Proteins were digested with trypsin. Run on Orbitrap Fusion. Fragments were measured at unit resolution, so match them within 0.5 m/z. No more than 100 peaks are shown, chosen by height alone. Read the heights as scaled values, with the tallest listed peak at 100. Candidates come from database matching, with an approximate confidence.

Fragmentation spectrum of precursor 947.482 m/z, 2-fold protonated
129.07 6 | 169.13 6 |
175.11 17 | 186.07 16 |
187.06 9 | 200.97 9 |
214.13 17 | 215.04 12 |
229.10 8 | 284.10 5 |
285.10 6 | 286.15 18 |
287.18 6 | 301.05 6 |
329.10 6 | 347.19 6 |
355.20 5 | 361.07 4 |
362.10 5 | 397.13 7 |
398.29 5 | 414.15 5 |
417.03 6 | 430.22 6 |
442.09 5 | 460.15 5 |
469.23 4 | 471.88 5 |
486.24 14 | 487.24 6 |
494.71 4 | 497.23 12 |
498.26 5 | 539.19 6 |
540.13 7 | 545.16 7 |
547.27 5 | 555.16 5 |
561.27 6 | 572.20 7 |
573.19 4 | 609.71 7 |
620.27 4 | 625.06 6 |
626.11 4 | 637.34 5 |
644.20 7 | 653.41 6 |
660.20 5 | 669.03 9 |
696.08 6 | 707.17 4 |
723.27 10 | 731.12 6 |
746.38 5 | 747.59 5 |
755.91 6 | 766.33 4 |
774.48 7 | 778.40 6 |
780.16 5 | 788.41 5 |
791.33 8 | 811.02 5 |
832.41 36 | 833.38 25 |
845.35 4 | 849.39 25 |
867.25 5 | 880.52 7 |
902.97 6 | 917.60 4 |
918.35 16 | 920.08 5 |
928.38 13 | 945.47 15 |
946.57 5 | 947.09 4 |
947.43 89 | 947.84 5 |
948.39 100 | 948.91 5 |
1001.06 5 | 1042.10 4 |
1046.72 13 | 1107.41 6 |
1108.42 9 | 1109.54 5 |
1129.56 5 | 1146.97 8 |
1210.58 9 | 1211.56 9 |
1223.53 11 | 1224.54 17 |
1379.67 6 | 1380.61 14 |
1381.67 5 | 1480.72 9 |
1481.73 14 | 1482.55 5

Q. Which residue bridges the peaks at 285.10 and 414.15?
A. A gap of 129.05 fits glutamate (E), residue mass 129.04.

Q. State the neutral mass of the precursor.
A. Multiplying (m/z − 1.00728) by 2 gives a neutral mass of 1892.949 Da.

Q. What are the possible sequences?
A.
#1 NVAETGVDYISTSAPITR: 99%

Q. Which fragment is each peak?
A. [(175.11, "y1+"), (186.07, "a2+"), (214.13, "b2+"), (285.10, "b3+"), (397.13, "b4-NH3+"), (414.15, "b4+"), (469.23, "y4-NH3+"), (486.24, "y4+"), (497.23, "b5-H2O+"), (555.16, "b6-NH3+"), (572.20, "b6+"), (644.20, "y6+"), (832.41, "y8+"), (945.47, "y9+"), (946.57, "y9+ isotope"), (1108.42, "y10+"), (1109.54, "y10+ isotope"), (1223.53, "y11+"), (1379.67, "y13+"), (1480.72, "y14+")]

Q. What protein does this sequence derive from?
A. Probable nicotinate-nucleotide pyrophosphorylase [carboxylating] (Tery_4352, Q10WN0), residues 258 to 275.

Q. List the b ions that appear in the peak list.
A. b2, b3, b4 and b6.

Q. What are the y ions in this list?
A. y1, y4, y6, y8, y9, y10, y11, y13 and y14.